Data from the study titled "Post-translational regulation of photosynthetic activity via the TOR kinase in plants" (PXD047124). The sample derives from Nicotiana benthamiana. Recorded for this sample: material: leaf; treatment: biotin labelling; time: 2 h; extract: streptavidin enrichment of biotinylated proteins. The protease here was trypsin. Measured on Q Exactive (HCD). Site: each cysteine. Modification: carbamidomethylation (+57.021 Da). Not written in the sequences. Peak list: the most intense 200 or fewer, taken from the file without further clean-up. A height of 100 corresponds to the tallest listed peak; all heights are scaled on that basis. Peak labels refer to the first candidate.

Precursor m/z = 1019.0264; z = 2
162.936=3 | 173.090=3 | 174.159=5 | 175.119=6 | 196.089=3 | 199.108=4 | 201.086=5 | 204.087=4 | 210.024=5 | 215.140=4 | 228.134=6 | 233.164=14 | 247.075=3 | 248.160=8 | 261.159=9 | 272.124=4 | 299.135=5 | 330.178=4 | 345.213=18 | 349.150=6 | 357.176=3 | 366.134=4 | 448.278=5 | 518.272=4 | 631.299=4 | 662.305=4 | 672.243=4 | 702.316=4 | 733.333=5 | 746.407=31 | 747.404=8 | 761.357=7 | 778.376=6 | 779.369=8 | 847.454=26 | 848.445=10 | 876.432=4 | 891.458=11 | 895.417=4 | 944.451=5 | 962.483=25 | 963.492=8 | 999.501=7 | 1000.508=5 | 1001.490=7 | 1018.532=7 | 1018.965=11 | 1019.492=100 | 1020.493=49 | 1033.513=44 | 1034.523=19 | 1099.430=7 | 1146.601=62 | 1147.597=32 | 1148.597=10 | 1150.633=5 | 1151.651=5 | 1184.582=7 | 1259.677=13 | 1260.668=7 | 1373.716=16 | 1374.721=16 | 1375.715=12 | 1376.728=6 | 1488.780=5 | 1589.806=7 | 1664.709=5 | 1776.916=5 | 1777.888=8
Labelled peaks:
248.160: y2 +TK
448.278: y4 +SI
746.407: y7 +PSN
847.454: y8 +T
962.483: y9 +D
1033.513: y10 +A
1146.601: y11 +L
1259.677: y12 +I
1373.716: y13 +N
1776.916: y17
261.159: b2 +FL
778.376: b7
891.458: b8 +I
1589.806: b15
944.451: y9-H2O
330.178: b3-H2O
518.272: b5-H2O
761.357: b7-NH3
233.164: a2
199.108: internal TP
215.140: internal IT
228.134: internal NI
299.135: internal PSN
747.404: y7 isotope
963.492: y9 isotope
1034.523: y10 isotope
1147.597: y11 isotope
1148.597: y11 2nd isotope
1374.721: y13 isotope
1375.715: y13 2nd isotope
1376.728: y13 3rd isotope
Top candidate: FLSTSQNILADTPSNSITK, 99%
Calculated mass: 2036.0426 Da | Explained intensity: 55% | Bond coverage: 10 of 18 | Neutral mass: 2036.038 Da